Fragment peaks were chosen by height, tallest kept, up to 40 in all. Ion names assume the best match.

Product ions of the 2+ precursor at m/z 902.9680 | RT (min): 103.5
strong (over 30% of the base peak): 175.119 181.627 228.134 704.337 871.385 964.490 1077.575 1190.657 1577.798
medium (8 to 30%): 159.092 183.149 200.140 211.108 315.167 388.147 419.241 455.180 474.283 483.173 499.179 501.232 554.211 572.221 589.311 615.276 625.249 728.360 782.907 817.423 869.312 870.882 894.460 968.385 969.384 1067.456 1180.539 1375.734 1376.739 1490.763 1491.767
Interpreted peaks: 175.12 (y1); 474.28 (y3); 589.31 (y4); 704.34 (y5); 817.42 (y6); 964.49 (y7); 1077.58 (y8); 1190.66 (y9); 1375.73 (y11); 1490.76 (y12); 1577.80 (y13); 228.13 (b2); 315.17 (b3); 615.28 (b6); 728.36 (b7); 211.11 (b2-NH3); 200.14 (a2); 894.46 (parent-NH3^2+); 388.15 (int. QSDG); 159.09 (W immonium); 1376.74 (y11 13C); 1491.77 (y12 13C)
Top hit: VQSDGQIIFIDDWIR
Posterior probability: 99%
Modified residues: none
Backbone bonds with an ion: 11 of 14
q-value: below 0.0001
Precursor neutral mass: 1803.921 Da
Order not fixed by the main ion series: V1-Q2, G5-Q6, W13-I14

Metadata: The specimen is from Cricetulus griseus. Cells treated briefly with cycloheximide, pelleted, RIPA lysis with sonication, semi-automated SP3 tryptic digestion; nano-LC C18 (50 cm PepMap) 140 min gradient, Orbitrap Eclipse positive-mode DDA with HCD, Orbitrap MS2. The sample: strain: CHO-K1GS (non-antibody producing); material: cell pellet; medium: CD FortiCHO with 4 mM L-glutamine; treatment: cycloheximide before harvest; dose: 100 µg/ml for 5 min; time: 96 h (exponential phase). Protease: trypsin. MS2 spectra: HCD, acquired on Orbitrap Eclipse.